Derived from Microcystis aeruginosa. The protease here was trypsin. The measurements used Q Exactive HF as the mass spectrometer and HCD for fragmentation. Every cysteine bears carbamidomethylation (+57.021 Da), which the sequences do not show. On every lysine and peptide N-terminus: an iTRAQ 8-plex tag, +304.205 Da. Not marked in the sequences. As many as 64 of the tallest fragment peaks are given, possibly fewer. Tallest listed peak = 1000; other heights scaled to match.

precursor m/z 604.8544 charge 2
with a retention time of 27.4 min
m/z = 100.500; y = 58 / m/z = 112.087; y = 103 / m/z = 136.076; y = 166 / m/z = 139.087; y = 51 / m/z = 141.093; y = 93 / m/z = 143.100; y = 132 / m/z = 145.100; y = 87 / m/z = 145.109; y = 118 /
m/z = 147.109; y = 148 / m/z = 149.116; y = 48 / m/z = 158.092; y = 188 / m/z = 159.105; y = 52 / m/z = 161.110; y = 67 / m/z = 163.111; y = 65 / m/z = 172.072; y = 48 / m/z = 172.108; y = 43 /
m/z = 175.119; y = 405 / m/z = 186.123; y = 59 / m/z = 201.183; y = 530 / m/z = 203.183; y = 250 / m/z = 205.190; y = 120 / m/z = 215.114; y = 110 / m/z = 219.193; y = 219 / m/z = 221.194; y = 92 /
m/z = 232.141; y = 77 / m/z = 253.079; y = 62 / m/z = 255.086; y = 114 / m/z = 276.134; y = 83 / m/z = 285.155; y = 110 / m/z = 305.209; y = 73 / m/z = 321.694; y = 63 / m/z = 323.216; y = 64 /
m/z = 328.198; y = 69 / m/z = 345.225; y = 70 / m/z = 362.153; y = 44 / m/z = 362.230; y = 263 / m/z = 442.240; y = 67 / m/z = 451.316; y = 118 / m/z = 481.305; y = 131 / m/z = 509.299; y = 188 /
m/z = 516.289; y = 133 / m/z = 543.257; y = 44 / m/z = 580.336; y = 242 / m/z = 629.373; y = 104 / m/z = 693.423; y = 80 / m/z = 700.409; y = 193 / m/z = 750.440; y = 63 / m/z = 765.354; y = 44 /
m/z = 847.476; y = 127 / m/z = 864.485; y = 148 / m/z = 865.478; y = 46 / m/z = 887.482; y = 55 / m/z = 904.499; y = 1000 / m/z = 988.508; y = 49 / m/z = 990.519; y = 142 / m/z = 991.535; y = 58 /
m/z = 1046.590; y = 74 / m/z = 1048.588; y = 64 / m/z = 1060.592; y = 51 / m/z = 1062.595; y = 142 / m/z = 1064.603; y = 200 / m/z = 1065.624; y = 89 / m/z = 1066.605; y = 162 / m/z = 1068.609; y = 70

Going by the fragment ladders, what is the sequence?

Precursor m/z = 604.8544, charge = 2+, neutral mass = 1207.694 Da.

We read the y series from the C-terminus, starting from water plus a proton (19.018):
y1 175.119: +156.101 = R
y2 232.141: +57.022 = G
y3 345.225: +113.084 = L/I
y5 516.289: +171.064 = a gap that may be G + N (this step gives no order)
y6 629.373: +113.084 = L/I
y7 700.409: +71.036 = A
y8 847.476: +147.067 = F
What remains between the final y ion and the whole peptide (MH+)? 361.23 = G with the terminal +304.21

b ladder (N-terminus first), start = proton (1.007):
b1 362.230: +361.223 = G with the terminal +304.21
b2 509.299: +147.069 = F
b3 580.336: +71.037 = A
b4 693.423: +113.087 = L/I
b5 750.440: +57.017 = G
b6 864.485: +114.045 = N
From the last b ion up to MH+ less water: 326.21 = a gap that this step does not resolve

The peptide comes out as GFALGNLGR, calculated mass 1207.698 Da. The steps do not tell L from I, so the letters chosen there are not shown by the ladders.

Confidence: 99%
Interpreted peaks: 175.12 y1 | 362.23 b1 | 580.34 b3 | 700.41 y7 | 509.30 b2 | 158.09 y1-NH3 | 864.49 b6 | 516.29 y5 | 481.31 a2 | 847.48 y8 | 285.16 internal LGN | 215.11 y2-NH3 | 629.37 y6 | 112.09 imm. R-NH3 | 693.42 b4 | 232.14 y2 | 345.23 y3 | 328.20 y3-NH3 | 442.24 y4-NH3 | 750.44 b5